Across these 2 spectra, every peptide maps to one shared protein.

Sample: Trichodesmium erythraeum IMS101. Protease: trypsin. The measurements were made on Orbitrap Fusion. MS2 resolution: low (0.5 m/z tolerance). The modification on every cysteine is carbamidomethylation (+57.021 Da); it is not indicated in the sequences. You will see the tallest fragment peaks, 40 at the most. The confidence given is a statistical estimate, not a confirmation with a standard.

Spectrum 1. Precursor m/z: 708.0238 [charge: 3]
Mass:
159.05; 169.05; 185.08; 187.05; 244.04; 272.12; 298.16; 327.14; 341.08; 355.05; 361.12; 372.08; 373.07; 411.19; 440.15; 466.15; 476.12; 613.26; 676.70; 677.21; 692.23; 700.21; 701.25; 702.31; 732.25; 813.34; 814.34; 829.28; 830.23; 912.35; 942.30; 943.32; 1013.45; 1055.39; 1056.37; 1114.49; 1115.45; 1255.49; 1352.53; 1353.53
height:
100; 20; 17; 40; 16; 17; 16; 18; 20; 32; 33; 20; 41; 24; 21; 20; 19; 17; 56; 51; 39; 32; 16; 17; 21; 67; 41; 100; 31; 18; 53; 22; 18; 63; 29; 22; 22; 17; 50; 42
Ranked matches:
#1 EGWIVGQPSILLHTDDEGR (confidence 99%)
What each peak is: 361.12 y3 +EGR, 476.12 y4 +D, 692.23 y6 +TD, 829.28 y7 +H, 942.30 y8 +L, 1055.39 y9 +L, 1255.49 y11 +SI, 1352.53 y12 +P, 676.70 y12 2+, 187.05 b2 +EG, 373.07 b3 +W, 169.05 b2-H2O, 355.05 b3-H2O, 732.25 y13-NH3 2+ or y13-H2O 2+, 702.31 precursor-H2O 3+, 159.05 immonium W, 830.23 y7 13C, 943.32 y8 13C, 1056.37 y9 13C, 1353.53 y12 13C

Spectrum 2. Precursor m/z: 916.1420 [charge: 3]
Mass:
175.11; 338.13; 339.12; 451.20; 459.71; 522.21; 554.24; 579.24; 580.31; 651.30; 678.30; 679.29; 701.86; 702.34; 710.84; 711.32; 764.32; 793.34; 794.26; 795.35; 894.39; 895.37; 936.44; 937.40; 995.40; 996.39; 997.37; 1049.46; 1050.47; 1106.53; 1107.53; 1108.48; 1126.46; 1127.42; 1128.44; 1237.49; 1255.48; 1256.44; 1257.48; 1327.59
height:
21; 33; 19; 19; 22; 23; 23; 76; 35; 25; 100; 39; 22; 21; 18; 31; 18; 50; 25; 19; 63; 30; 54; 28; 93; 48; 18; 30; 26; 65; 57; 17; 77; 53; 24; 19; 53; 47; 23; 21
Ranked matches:
#1 LPGAPNTITALGLNSAEMTTDVGAIYR (confidence 99%)
What each peak is: 175.11 y1 +R, 338.13 y2 +Y, 451.20 y3 +I, 522.21 y4 +A, 579.24 y5 +G, 678.30 y6 +V, 793.34 y7 +D, 894.39 y8 +T, 995.40 y9 +T, 1126.46 y10 +M, 1255.48 y11 +E, 651.30 b7, 936.44 b10 +ITA, 1049.46 b11 +L, 1106.53 b12 +G, 711.32 b15 2+ +LNS, 1237.49 y11-H2O, 701.86 b15-H2O 2+, 764.32 b8 or y14 2+, 580.31 y5 13C, 679.29 y6 13C, 794.26 y7 13C, 895.37 y8 13C, 937.40 b10 13C, 996.39 y9 13C, 1107.53 b12 13C, 1127.42 y10 13C, 1256.44 y11 13C

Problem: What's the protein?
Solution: Photosystem II assembly protein Ycf48 (ycf48, Q10YT1).

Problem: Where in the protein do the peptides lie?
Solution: EGWIVGQPSILLHTDDEGR (101-119), LPGAPNTITALGLNSAEMTTDVGAIYR (130-156).

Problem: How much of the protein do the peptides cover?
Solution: Residues covered: 46; residues in the protein: 337; coverage: 14%.